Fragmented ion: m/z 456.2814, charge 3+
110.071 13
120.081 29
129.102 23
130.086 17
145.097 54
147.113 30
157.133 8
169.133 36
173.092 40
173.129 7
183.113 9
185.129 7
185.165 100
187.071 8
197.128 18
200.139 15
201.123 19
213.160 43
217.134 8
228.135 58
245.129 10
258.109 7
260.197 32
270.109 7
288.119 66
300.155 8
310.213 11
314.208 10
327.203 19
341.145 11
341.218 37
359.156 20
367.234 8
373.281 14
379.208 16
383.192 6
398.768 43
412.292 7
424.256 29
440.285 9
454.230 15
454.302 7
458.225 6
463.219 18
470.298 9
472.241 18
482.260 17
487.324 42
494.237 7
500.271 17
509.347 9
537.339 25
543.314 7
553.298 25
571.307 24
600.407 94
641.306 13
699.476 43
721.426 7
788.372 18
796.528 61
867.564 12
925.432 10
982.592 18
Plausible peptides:
1) LVTADAPVLNILK: confident
Mods: none
Elemental formula: C63H111N15O18
Precursor mass error: -0.6 ppm
Cleavages seen: 11 of 12
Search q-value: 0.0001
Neutral mass: 1365.822 Da
Order taken from the database: L1-V2
Peak identities:
  129.102 y_1-H2O
  130.086 y_1-NH3
  145.097 int TA-CO
  147.113 y_1
  173.092 int TA
  173.129 int VT-CO
  183.113 int VT-H2O
  185.165 a_2
  187.071 int AD
  200.139 int LN-CO
  201.123 int VT
  213.160 b_2
  228.135 int LN
  258.109 int ADA
  260.197 y_2
  270.109 int TAD-H2O
  288.119 int TAD
  310.213 int PVL
  314.208 b_3
  327.203 int VLN
  341.218 int LNI
  359.156 int TADA
  367.234 b_4-H2O
  373.281 y_3
  383.192 int DAPV
  398.768 y_7 2+
  424.256 int PVLN
  440.285 int VLNI
  454.302 int LNIL
  470.298 y_4-NH3
  482.260 b_5-H2O
  487.324 y_4
  500.271 b_5
  537.339 int PVLNI
  543.314 a_6
  553.298 b_6-H2O
  571.307 b_6
  600.407 y_5
  699.476 y_6
  796.528 y_7
  867.564 y_8
  982.592 y_9
Probably co-isolated: VPFVHFFDGFR [z=3] - b_2 197.128, y_3 379.208, y_4 494.237, y_5 641.306, y_6 788.372, y_7 925.432

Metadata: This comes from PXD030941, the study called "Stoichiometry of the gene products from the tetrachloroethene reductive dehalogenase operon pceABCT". Origin (species): Dehalobacter restrictus. Sonication lysis, ultracentrifugation into soluble and membrane fractions, RapiGest, reduction/alkylation, Trypsin/LysC digestion, C18 stage tip; nanoLC C18 150 min gradient on Orbitrap Exploris 480, DDA top10 HCD. Digestion enzyme: trypsin. Tandem mass spectra were obtained on Orbitrap Exploris 480 by means of HCD fragmentation.